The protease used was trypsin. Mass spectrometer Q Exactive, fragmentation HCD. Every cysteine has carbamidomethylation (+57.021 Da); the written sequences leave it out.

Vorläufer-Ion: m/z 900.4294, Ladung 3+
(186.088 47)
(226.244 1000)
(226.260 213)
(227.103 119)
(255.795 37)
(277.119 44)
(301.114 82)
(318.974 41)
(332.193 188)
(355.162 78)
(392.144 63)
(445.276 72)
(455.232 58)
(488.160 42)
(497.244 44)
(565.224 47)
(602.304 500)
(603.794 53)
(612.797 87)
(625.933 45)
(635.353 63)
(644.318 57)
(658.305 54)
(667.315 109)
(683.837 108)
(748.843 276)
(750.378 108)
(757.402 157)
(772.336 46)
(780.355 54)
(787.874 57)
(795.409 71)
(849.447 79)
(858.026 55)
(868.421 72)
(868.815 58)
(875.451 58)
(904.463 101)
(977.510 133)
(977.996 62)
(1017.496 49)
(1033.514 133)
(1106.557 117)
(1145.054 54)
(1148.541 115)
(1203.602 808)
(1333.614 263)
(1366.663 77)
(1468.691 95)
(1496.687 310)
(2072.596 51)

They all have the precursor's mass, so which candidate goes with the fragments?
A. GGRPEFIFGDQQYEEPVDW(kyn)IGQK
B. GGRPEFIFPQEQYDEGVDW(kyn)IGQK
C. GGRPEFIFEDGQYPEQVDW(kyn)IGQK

The answer is C. Number of matched b and y ions: 9 for A, 9 for B and 21 for C.

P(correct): 90%
Ion assignments:
- int. GQ, 186.088
- int. PE, 227.103
- int. EF, 277.119
- int. DGQ, 301.114
- y(3), 332.193
- int. PEQ, 355.162
- int. FED, 392.144
- y(4), 445.276
- b(5), 497.244
- y(10) 2+, 602.304
- y(5), 635.353
- b(6), 644.318
- b(12)-H2O 2+, 658.305
- b(12) 2+, 667.315
- y(11) 2+, 683.837
- b(13) 2+, 748.843
- y(6), 750.378
- b(7), 757.402
- y(7), 849.447
- b(8), 904.463
- y(8), 977.510
- b(9), 1033.514
- y(9), 1106.557
- b(10), 1148.541
- y(10), 1203.602
- b(12), 1333.614
- y(11), 1366.663
- a(13), 1468.691
- b(13), 1496.687